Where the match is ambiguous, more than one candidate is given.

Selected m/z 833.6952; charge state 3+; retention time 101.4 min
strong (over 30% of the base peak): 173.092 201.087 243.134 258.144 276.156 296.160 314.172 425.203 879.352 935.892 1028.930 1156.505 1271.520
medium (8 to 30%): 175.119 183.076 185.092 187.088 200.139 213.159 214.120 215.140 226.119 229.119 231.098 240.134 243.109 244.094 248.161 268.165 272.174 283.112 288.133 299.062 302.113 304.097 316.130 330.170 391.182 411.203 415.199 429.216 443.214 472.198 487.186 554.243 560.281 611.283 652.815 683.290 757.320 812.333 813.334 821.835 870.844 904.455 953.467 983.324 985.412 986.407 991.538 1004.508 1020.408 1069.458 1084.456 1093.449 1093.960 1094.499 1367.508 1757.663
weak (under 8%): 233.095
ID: EALEWLDENQN[+0.9840]SEKEEYDEK
Certainty: 0.95
Modifications: deamidation on N11 | Calculated mass: 2498.0609 Da | Order not shown by the fragments: E1-A2, N9-Q10, E13-K14, E19-K20
Fragment assignments:
276.156,y2
391.182,y3
554.243,y4
683.290,y5
812.333,y6
1069.458,y8
1156.505,y9
1271.520,y10
757.320,y12 2+
821.835,y13 2+
879.352,y14 2+
935.892,y15 2+
1028.930,y16 2+
1093.449,y17 2+
201.087,b2
314.172,b3
443.214,b4
258.144,y2-H2O
187.088,y3-H2O 2+
813.334,y13-NH3 2+
870.844,y14-NH3 2+
1020.408,y16-NH3 2+
1084.456,y17-H2O 2+
183.076,b2-H2O
296.160,b3-H2O
425.203,b4-H2O
611.283,b5-H2O
173.092,a2
215.140,int LE-CO
229.119,int LD
243.109,int NQ
243.134,int LE
244.094,int EN
288.133,int EW-CO
316.130,int EW
411.203,int LEW-H2O
415.199,int WLD
429.216,int LEW
1093.960,y17 2+ iso1

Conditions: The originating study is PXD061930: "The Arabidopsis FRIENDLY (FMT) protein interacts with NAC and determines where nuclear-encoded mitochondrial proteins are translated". Organism(s): Arabidopsis thaliana. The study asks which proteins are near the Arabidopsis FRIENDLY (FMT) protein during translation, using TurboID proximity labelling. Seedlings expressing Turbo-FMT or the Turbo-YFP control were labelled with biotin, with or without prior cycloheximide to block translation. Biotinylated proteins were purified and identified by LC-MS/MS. Recorded for this sample: material: seedlings; time: 8 days growth, 6 h biotin labelling; medium: liquid medium; extract: streptavidin-purified biotinylated proteins, on-bead trypsin digest. The peptides result from digestion with trypsin. The spectra were recorded on Q Exactive Plus.